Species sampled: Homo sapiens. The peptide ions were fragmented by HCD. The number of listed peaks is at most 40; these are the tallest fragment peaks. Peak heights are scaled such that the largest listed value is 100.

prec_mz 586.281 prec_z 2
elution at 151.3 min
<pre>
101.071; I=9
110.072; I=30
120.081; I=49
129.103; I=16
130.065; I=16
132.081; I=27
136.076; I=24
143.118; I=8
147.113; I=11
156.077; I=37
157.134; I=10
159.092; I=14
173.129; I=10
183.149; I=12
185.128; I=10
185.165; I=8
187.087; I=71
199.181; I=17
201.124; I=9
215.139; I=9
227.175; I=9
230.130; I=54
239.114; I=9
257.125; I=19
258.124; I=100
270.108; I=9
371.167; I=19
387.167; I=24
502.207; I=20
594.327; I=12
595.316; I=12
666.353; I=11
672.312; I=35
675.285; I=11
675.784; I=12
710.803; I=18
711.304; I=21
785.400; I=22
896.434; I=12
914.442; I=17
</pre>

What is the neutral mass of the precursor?
1170.547 Da, obtained as 2 × (m/z − 1.00728).

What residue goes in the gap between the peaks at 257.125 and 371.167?
Taking the difference yields 114.042, in agreement with asparagine (N), residue mass 114.043.

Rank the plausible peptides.
AWELGLMNTH, firm

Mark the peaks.
110.07 [imm H] | 156.08 [y1] | 159.09 [imm W] | 230.13 [a2] | 239.11 [y2-H2O] | 257.13 [y2] | 258.12 [b2] | 371.17 [y3] | 387.17 [b3] | 502.21 [y4] | 672.31 [y6] | 785.40 [y7] | 896.43 [y8-H2O] | 914.44 [y8]

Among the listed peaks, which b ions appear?
b2 and b3.